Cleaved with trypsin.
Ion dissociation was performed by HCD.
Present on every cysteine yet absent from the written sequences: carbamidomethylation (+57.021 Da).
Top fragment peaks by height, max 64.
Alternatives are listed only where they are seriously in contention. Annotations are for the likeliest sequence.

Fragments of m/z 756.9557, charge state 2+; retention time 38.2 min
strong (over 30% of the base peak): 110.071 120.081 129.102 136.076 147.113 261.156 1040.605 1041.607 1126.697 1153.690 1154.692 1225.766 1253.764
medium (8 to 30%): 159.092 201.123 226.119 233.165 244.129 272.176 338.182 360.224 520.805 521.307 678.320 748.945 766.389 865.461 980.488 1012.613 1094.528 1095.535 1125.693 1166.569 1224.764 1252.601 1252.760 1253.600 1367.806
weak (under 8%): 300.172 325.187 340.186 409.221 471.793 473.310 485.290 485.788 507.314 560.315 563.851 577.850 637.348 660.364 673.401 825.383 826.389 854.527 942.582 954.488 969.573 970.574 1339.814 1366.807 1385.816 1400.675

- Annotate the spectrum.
  147.113 = y1, 261.156 = y2, 360.224 = y3, 473.310 = y4, 300.172 = b2, 660.364 = b5, 969.573 = b8, 485.290 = b8^2+, 1040.605 = b9, 520.805 = b9^2+, 1153.690 = b10, 1252.760 = b11, 1366.807 = b12, 129.102 = y1-H2O, 244.129 = y2-NH3, 272.176 = a2, 1012.613 = a9, 1125.693 = a10, 1224.764 = a11, 120.081 = imm F, 159.092 = imm W, 485.788 = b8^2+ isotope

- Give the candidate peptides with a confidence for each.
  1. WLGFRVPLAIVNK	confident

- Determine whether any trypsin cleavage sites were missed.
  Cleavage did not occur after R5; the total is 1.

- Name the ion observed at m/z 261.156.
  m/z 261.156 = y2; the last 2 residues (NK), charge 1+.

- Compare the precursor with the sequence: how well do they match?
  m/z calculated: 756.9561. Resulting error: -0.5 ppm.

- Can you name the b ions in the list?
  b2, b5, b8, b9, b10, b11 and b12.